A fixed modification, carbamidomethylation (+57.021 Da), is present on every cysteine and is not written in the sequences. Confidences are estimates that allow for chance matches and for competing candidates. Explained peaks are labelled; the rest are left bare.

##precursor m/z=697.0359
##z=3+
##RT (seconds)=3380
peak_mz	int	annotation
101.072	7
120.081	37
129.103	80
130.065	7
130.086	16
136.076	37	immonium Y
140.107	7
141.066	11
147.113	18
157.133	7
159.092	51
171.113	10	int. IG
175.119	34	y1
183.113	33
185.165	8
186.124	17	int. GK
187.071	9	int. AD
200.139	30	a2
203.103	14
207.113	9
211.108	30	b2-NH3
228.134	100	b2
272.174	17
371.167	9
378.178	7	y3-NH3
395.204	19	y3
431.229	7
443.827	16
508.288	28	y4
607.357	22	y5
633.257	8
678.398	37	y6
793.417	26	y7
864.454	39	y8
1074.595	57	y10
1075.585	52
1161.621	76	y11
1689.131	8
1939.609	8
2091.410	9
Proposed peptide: INIGDETGKSPLADAVIYGR, probability 99%
Modified residues: none
Bond coverage: 10 of 19
Neutral mass: 2088.086 Da
Order not fixed by the main ion series: I1-N2, I3-K9, P11-L12, Y18-G19

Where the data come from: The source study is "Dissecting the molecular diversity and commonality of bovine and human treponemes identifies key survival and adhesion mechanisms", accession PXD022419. Protein cleavage by trypsin. Measurements were performed with Q Exactive as the instrument.